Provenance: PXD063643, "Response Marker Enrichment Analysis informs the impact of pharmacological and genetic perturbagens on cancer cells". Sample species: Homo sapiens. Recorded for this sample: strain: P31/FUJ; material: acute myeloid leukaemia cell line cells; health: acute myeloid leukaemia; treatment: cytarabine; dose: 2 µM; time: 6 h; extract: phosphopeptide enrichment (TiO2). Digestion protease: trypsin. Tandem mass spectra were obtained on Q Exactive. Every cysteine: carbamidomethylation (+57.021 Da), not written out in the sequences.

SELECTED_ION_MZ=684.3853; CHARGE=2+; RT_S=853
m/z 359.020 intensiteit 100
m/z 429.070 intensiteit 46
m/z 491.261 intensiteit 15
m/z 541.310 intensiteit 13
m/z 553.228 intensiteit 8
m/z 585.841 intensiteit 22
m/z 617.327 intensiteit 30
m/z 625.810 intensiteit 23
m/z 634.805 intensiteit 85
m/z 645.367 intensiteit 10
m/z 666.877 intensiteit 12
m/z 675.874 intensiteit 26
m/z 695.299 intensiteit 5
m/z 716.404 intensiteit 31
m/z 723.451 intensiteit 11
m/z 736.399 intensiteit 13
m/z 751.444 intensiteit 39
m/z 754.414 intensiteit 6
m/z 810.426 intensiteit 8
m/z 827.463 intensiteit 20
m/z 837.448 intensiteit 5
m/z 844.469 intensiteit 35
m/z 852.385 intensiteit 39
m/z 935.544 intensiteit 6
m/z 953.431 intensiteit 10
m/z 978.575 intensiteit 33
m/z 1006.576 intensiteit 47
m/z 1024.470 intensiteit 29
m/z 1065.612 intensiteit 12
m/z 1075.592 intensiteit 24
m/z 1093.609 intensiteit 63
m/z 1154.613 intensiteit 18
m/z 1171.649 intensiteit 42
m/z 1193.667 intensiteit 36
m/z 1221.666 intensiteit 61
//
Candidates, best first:
1. PVSTRPLPSASQK | 99%
Modified residues: none
Molecular formula: C59H102N18O19
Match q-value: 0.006
From protein: Protein LSM14 homolog A (LSM14A, Q8ND56)
Specificity: one end was not made by the enzyme
Annotated peaks: b5 = 541.310, y6 = 617.327, p-NH3^2+ = 675.874, a7 = 723.451, b7 = 751.444, y8-NH3 = 810.426, y8 = 827.463, b9 = 935.544, a10 = 978.575, b10 = 1006.576, a11 = 1065.612, b11-H2O = 1075.592, b11 = 1093.609, y11-NH3 = 1154.613, y11 = 1171.649, a12 = 1193.667, b12 = 1221.666